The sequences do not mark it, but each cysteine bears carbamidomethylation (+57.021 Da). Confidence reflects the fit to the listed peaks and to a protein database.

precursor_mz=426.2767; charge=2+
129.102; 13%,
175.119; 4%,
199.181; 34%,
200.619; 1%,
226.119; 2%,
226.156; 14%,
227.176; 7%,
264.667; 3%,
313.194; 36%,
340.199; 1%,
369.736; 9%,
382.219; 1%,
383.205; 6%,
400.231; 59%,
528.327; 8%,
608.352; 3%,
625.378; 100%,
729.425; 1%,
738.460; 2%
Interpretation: ILPKPQR
Certainty: high
Mods: none
Formula: C39H70N12O9
Monoisotopic mass: 850.5389 Da
Precursor error: -0.0 ppm
Matched intensity: 94%
Bond coverage: 5 of 6
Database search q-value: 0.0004
Taxon: Caenorhabditis elegans
Matched peaks: 175.119 y1; 400.231 y3; 528.327 y4; 264.667 y4 2+; 625.378 y5; 313.194 y5 2+; 738.460 y6; 369.736 y6 2+; 227.176 b2; 382.219 y3-H2O; 383.205 y3-NH3; 608.352 y5-NH3; 199.181 a2; 226.119 int PQ; 226.156 int PK

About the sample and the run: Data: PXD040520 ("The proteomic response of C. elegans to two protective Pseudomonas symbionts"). Species sampled: Caenorhabditis elegans. Recorded for this sample: material: whole body; genotype: wild type; treatment: Escherichia coli OP50 (control); time: 12 h post L4 (young adult); medium: peptone-free medium plates. The digesting enzyme was trypsin. For these measurements the instrument was Orbitrap Fusion Lumos and fragmentation was done by HCD.